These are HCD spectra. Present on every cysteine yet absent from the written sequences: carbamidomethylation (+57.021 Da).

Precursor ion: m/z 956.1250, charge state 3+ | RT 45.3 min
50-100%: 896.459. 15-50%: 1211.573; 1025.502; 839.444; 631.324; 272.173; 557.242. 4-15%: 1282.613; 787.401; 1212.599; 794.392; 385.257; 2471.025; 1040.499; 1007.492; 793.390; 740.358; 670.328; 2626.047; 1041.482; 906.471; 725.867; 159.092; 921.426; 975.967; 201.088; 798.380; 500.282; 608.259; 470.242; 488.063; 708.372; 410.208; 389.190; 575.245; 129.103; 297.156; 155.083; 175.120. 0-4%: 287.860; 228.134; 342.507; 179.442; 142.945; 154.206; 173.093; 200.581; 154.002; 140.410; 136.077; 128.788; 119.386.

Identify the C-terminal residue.
Arginine, i.e. R.

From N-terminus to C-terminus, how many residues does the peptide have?
26 residues in total.

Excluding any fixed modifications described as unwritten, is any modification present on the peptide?
Yep: oxidation on M5.

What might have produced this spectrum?
EAVQM[+15.9949]LVEGKEEGPAAWEGPNQDLPR, 0.99

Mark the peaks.
y1 +R: 175.120
y2 +P: 272.173
y3 +L: 385.257
y4 +D: 500.282
y7 +PNQ: 839.444
y8 +G: 896.459
y9 +E: 1025.502
y10 +W: 1211.573
y11 +A: 1282.613
y13++ +PA: 725.867
y18++: 975.967
y19++ +E: 1040.499
b2 +EA: 201.088
b5 +VQM[+15.9949]: 575.245
b7 +LV: 787.401
b17++: 921.426
y9-H2O: 1007.492
b4-H2O: 410.208
b5-H2O: 557.242
b6-H2O: 670.328
b11-H2O: 1212.599
a2: 173.093
internal-GP: 155.083
internal-VQ: 228.134
internal-GPAA: 297.156
Imm-W: 159.092

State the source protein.
CUE domain-containing protein 2 (CUEDC2, Q9H467), residues 177 to 202.